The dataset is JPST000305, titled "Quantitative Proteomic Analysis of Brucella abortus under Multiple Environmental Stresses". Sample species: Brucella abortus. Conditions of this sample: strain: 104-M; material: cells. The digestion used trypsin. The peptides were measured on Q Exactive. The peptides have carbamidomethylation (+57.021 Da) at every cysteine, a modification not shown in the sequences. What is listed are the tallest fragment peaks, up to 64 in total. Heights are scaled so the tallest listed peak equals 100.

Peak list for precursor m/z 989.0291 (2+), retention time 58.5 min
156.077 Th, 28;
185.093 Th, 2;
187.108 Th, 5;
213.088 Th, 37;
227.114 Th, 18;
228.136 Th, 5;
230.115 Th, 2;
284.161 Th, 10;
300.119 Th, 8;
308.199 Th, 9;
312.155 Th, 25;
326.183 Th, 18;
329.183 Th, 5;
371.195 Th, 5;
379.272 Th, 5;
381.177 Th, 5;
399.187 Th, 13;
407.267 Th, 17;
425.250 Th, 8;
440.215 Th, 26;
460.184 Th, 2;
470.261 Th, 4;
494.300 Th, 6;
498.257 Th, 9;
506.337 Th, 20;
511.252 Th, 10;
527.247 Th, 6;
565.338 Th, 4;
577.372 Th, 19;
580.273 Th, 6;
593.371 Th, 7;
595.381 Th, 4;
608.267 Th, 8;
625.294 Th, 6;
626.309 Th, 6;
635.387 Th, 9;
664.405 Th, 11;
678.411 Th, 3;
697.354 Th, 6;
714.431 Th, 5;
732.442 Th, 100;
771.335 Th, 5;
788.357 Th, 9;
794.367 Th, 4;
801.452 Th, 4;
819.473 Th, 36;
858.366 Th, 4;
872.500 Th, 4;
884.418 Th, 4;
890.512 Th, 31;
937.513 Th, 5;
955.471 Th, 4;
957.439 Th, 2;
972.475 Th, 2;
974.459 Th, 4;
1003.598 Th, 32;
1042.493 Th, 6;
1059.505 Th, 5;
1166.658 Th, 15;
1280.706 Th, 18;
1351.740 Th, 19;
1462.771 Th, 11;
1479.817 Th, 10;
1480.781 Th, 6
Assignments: y1 = 156.077, int. SP = 185.093, b2 = 187.108, int. PD = 213.088, y2 = 227.114, int. VQ = 228.136, b3 = 284.161, int. SPD = 300.119, int. PPL = 308.199, int. PDV = 312.155, y3 = 326.183, a4 = 371.195, b4-H2O = 381.177, b4 = 399.187, int. PPLV = 407.267, y4 = 425.250, int. PDVQ = 440.215, a5 = 470.261, b5 = 498.257, int. PPLVV = 506.337, int. PDVQA = 511.252, int. PPLVVA = 577.372, int. PDVQAN = 625.294, b6 = 626.309, y6 = 635.387, b7 = 697.354, y7 = 732.442, b8-NH3 = 794.367, y8 = 819.473, y9-H2O = 872.500, y9 = 890.512, b9-NH3 = 957.439, b9 = 974.459, y10 = 1003.598, y11 = 1166.658, y12 = 1280.706, y13 = 1351.740, y14-NH3 = 1462.771
Suggested sequence: VSPDVQANYLASPPLVVAH 0.99
Modified residues: none
Theoretical neutral mass: 1976.0367 Da
Mass error: +3.5 ppm
Backbone bonds with an ion: 16 of 18
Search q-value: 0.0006
Precursor neutral mass: 1976.044 Da
Order not fixed by the main ion series: V1-S2, P14-L15